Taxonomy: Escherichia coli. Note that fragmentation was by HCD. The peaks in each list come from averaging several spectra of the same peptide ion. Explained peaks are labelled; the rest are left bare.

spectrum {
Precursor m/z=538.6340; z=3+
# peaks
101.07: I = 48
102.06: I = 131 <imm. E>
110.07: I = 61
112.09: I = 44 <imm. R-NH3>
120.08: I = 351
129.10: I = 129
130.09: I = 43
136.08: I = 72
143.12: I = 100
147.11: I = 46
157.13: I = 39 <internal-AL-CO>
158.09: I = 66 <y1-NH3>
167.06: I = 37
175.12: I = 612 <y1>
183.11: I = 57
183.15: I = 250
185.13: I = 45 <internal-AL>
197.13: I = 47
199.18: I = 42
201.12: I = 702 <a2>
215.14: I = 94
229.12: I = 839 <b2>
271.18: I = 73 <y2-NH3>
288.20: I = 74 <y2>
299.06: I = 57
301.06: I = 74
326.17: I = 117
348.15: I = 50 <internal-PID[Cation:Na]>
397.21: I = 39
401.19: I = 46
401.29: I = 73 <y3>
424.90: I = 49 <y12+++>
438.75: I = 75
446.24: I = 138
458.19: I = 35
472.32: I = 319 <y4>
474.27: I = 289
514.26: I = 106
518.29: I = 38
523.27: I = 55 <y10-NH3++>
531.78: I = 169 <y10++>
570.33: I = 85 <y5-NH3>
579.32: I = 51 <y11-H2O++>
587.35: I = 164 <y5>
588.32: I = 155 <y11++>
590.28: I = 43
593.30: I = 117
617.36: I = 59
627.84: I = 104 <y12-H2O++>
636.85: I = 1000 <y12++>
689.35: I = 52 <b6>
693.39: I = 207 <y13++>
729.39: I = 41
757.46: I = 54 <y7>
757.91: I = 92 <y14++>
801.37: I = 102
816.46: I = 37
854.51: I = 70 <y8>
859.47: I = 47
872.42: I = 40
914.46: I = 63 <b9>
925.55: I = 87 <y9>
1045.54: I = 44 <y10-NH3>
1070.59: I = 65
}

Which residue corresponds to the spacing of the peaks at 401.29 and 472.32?
A residue mass of 71.04, that of alanine (A), matches the observed gap of 71.03.

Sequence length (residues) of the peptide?
The peptide has 15 residues.

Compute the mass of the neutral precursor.
1612.880 Da. Working: subtract the proton mass 1.00728 from the m/z, then multiply by 3.

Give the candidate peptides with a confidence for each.
VEIPIDAPGIDALLR, carrying a sodium ion in place of a proton (+21.982 Da) at an undetermined site
How sure: 99%
Alternatives: none